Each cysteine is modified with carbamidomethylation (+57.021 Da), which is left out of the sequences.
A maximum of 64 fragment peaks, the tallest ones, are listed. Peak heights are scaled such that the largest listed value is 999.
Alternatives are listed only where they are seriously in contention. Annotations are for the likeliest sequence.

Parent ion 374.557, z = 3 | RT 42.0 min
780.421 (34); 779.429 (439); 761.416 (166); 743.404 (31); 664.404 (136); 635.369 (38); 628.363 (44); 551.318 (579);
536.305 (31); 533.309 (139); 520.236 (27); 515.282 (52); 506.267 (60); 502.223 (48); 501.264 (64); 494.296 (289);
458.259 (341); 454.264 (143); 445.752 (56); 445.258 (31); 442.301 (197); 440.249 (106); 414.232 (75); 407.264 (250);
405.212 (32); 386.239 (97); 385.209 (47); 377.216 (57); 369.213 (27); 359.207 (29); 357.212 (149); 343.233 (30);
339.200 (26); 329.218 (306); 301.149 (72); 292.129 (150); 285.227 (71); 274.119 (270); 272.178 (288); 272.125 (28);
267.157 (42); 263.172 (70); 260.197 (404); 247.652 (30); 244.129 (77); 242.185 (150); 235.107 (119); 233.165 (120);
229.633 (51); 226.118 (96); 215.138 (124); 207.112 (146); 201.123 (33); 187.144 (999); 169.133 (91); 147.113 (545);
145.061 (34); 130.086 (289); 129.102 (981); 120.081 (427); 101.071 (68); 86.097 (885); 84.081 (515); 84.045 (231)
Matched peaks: y1+ +K (147.113), y2+ +I (260.197), y3+ +F (407.264), y4+ +S (494.296), y4++ (247.652), y5+ +G (551.318), y6+ +I (664.404), y7+ +D (779.429), y8++ +K (454.264), b2+ +TL (215.138), b3+ +K (343.233), b4+ +D (458.259), b4++ (229.633), b6+ +IG (628.363), y1-H2O+ (129.102), y1-NH3+ (130.086), y2-H2O+ (242.185), y5-H2O+ (533.309), y5-H2O++ (267.157), y7-H2O+ (761.416), y8-H2O++ (445.258), y8-NH3++ (445.752), b4-H2O+ (440.249), a2+ (187.144), GS internal (145.061), SF-CO internal (207.112), SF internal (235.107), KD internal (244.129), GSF-H2O internal (274.119), GSF internal (292.129), LKD internal (357.212), IGSF internal (405.212), KDIG internal (414.232), immonium K-NH3 (84.081), immonium L/I (86.097), immonium F (120.081)
Peptide: TLKDIGSFIK
Conf.: confident
Mods: none; Calculated mass: 1120.6492 Da; Explained intensity: 80%; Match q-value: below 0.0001

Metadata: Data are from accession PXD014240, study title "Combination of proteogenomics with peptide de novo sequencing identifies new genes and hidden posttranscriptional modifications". In terms of species, the sample is from Sordaria macrospora. Conditions of this sample: strain: R19027 (wild type); genotype: wild type; genome: PRJNA391581; material: mycelium; time: 7 days; medium: BMM liquid medium; method: trypsin digestion, pH 8. enzyme=trypsin.